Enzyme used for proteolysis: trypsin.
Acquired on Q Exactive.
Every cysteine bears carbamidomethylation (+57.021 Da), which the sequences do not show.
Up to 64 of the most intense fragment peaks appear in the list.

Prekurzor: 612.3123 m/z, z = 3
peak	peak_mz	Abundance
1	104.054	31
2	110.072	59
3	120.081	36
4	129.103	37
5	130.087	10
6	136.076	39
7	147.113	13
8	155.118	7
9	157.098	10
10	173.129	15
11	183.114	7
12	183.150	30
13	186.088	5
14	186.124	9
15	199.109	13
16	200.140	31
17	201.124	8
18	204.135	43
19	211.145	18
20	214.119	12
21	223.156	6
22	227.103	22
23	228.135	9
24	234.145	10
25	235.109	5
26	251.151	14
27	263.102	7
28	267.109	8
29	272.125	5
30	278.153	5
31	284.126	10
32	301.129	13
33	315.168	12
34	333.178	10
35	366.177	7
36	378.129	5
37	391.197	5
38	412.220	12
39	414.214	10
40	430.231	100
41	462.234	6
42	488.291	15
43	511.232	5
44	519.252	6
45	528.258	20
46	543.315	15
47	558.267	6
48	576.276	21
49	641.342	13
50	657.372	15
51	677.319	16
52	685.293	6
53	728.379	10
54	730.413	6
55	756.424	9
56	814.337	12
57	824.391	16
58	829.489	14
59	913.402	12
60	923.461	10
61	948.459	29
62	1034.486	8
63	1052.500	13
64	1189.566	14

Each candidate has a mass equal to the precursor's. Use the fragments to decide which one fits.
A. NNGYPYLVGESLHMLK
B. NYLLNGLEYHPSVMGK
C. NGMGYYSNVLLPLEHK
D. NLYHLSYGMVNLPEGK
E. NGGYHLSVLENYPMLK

The peptide is NLYHLSYGMVNLPEGK (D). In terms of matched b and y ions, the counts are 1 for A, 3 for B, 1 for C, 12 for D and 2 for E.

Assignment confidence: secure
Peak assignments: 430.231 [y4], 110.072 [Imm-H], 204.135 [y2], 136.076 [Imm-Y], 129.103 [y1-H2O], 200.140 [a2], 104.054 [Imm-M], 183.150 [internal LP-CO], 948.459 [b8], 227.103 [internal PE], 528.258 [b4], 211.145 [internal LP], 543.315 [y5], 173.129 [internal LS-CO], 251.151 [internal HL], 199.109 [internal PE-CO], 147.113 [y1], 301.129 [internal YH], 641.342 [b5], 315.168 [y3-H2O], 214.119 [internal VN], 412.220 [y4-H2O], 728.379 [b6], 333.178 [y3], 284.126 [internal PEG], 414.214 [internal LYH], 130.087 [y1-NH3], 756.424 [y7], 228.135 [b2], 186.124 [y2-H2O], 201.124 [internal LS], 183.114 [internal LS-H2O], 223.156 [internal HL-CO], 391.197 [b3], 511.232 [b4-NH3]
Looks chimeric with: VGDFDLHEVFTGGGGNSK (3+, m/z 612.63): 157.098 [b2], 234.145 [y2], 272.125 [b3], 462.234 [y5], 519.252 [y6], 576.276 [y7], 677.319 [y8], 824.391 [y9], 913.402 [b8], 923.461 [y10], 1052.500 [y11], 1189.566 [y12]